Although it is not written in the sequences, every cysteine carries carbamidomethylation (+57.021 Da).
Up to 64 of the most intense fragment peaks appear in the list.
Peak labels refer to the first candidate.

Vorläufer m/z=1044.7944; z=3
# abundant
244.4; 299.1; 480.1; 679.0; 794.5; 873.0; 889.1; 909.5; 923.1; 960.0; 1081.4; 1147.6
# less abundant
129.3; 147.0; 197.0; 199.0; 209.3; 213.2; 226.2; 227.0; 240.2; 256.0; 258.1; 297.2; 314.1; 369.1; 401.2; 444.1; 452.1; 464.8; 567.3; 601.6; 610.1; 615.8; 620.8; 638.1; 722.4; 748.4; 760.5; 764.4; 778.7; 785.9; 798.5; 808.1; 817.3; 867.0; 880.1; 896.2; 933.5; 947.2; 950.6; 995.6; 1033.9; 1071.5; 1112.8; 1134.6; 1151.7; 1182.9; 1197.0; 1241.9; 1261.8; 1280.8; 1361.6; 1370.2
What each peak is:
y1+: 147.0
y2-H2O+: 226.2
y2+: 244.4
b3+: 314.1
y5+: 567.3
y8+: 794.5
y9+: 909.5
b18++: 1112.8
y20++: 1147.6
y11+: 1151.7
Likeliest peptide: QANS[+79.9663]DENNEQEEQQEKIEDVGAVSHPK
Certainty: 90%
Modified residues: phosphorylation on S4
Calculated mass: 3131.3317 Da
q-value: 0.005
Protein: Serine/threonine-protein kinase STE11 (STE11, P23561)
Protein's organism: Saccharomyces cerevisiae
Observed mass: 3131.361 Da
Residues whose order the peaks leave open: Q1-N3, S4-N7, N8-K16, I17-E18, V20-A22, V23-H25

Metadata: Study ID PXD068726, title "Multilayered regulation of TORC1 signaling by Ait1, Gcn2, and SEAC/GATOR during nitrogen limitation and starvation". The sample derives from Saccharomyces cerevisiae. The protease used was trypsin. Spectrometer: Orbitrap Fusion Lumos. Fragment masses are of low resolution, good to about 0.5 m/z.